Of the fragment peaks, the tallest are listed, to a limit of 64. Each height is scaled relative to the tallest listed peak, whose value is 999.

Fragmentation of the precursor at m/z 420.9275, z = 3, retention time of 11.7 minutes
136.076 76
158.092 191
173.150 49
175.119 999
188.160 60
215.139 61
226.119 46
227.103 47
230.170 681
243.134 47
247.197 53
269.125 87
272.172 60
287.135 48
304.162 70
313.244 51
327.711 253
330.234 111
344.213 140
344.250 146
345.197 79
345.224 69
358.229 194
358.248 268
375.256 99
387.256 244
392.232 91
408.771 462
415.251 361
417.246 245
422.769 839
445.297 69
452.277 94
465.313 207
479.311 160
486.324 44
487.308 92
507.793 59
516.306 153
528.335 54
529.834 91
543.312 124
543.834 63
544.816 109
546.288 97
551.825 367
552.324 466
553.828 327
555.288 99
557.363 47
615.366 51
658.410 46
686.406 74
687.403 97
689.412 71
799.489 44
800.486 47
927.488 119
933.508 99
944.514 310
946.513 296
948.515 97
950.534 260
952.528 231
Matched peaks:
- y1-NH3, 158.092
- y1, 175.119
- cleaved tag, 230.170
- y2-NH3, 287.135
- y2, 304.162
- a2, 330.234
- b2, 358.229
- b3(2+), 358.248
- precursor-NH3(3+), 415.251
- y3, 417.246
- b4(2+), 422.769
- y5(2+), 452.277
- b5(2+), 479.311
- b6(2+), 543.834
- y4, 546.288
Match: (tmt)-AGK(tmt)ELER
Posterior probability: 0.95
Modifications: a TMT 6/10/11-plex tag on the N-terminus and a TMT 6/10/11-plex tag on K3
Mass error: +0.3 ppm
Cleavages seen: 5 of 6
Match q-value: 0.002
Neutral mass: 1259.761 Da
Residues whose order the peaks leave open: A1-G2

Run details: Material from Rattus norvegicus was analysed. Conditions of this sample: material: whole brain. Proteolysis was carried out with trypsin. For these measurements the instrument was Orbitrap Fusion and fragmentation was done by HCD.